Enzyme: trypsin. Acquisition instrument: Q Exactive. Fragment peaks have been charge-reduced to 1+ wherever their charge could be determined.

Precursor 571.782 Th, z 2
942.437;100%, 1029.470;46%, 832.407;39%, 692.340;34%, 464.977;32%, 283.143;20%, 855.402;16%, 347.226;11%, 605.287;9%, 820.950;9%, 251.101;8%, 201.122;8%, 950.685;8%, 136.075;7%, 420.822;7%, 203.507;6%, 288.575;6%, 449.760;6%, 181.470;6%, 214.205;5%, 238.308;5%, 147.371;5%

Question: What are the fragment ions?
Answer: 347.226 y3 +LSK | 692.340 y6 +TDE | 855.402 y7 +Y | 942.437 y8 +S | 1029.470 y9 +S | 201.122 b2 +LS | 251.101 int SY | 136.075 Y immonium

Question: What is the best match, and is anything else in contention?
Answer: LSSYTDELSK
ID confidence: 0.99
Other contenders: -

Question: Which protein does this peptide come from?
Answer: BTB/POZ domain-containing protein SR1IP1 (SR1IP1, Q66GP0), residues 501 to 510; it is shared, with other genes numbering 1.

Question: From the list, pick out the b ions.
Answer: b2.

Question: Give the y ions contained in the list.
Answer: y3, y6, y7, y8 and y9.